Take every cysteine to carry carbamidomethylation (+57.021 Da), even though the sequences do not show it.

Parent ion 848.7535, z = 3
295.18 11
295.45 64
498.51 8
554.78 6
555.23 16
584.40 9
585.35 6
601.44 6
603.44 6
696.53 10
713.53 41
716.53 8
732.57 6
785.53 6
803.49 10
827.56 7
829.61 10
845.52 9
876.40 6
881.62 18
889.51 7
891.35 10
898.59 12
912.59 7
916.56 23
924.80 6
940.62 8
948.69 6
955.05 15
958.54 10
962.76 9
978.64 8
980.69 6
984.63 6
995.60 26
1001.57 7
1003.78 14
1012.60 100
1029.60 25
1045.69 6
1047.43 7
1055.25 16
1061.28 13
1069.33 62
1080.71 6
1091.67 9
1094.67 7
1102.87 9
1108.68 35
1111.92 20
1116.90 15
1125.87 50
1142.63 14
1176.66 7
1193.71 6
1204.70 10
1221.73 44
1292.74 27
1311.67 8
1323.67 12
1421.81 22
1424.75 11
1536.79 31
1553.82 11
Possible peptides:
#1 KAAGQQEPANLLAEDKDEDLLFE [0.99]
Modifications: none
Calculated mass: 2543.2391 Da
Error: -0.2 ppm
Share of listed intensity explained: 58%
Backbone bonds with an ion: 12 of 22
Organism: Pogona vitticeps
Measured neutral mass: 2543.239 Da
Residues whose order the peaks leave open: K1-Q6, P8-N10, K16-E18, F22-E23
Peak labels: {"295.18": "y2", "498.51": "b10(2+)", "555.23": "b11(2+)", "584.40": "b6", "713.53": "b7", "881.62": "b9 or b17-H2O(2+)", "916.56": "y16(2+)", "955.05": "b18(2+)", "978.64": "b10-NH3", "995.60": "b10", "1003.78": "b19-H2O(2+)", "1012.60": "b19(2+)", "1069.33": "b20(2+)", "1108.68": "b11", "1116.90": "b21-H2O(2+)", "1125.87": "b21(2+)", "1204.70": "b12-NH3", "1221.73": "b12", "1292.74": "b13", "1323.67": "y11", "1421.81": "b14", "1536.79": "b15"}

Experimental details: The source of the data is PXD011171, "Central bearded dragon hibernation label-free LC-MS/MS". The sample under study is from Pogona vitticeps. Proteins were digested with trypsin. Measured on Orbitrap Fusion Lumos. Low-resolution MS/MS; allow 0.5 m/z on fragment masses.